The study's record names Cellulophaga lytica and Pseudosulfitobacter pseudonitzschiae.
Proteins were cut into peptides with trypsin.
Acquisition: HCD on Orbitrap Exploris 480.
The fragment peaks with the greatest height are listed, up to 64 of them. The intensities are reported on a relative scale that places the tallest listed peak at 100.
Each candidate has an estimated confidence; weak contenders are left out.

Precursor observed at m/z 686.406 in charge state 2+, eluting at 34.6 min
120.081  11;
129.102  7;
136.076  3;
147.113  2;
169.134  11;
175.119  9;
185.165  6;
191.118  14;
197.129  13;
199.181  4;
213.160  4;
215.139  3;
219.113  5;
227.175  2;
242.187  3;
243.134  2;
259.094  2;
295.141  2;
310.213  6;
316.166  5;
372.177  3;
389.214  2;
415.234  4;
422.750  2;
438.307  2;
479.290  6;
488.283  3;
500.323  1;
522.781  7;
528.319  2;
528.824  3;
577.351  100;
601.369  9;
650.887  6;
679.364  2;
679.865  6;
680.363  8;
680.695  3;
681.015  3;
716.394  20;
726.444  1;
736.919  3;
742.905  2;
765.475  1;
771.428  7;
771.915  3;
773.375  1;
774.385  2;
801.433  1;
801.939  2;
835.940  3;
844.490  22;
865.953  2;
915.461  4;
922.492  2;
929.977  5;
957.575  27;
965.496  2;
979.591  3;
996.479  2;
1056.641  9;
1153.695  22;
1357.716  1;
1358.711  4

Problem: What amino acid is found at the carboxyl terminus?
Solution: Arginine, written R.

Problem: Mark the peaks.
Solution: 120.081 = imm(F); 169.134 = int(PV-CO); 175.119 = y1; 185.165 = int(VL-CO); 191.118 = a2; 197.129 = int(PV); 213.160 = int(VL); 219.113 = b2; 242.187 = int(LK); 310.213 = int(PVL); 316.166 = b3; 389.214 = y3; 415.234 = b4; 422.750 = y7 2+; 438.307 = int(PVLK); 479.290 = y8 2+; 488.283 = y4; 500.323 = a5; 528.319 = b5; 528.824 = y9 2+; 577.351 = y10 2+; 601.369 = y5; 650.887 = y11 2+; 716.394 = y6; 844.490 = y7; 957.575 = y8; 1056.641 = y9; 1153.695 = y10

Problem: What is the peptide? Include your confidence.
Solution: AFPVLKDLVVDR (confidence 99%)

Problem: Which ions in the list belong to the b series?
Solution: b2, b3, b4 and b5.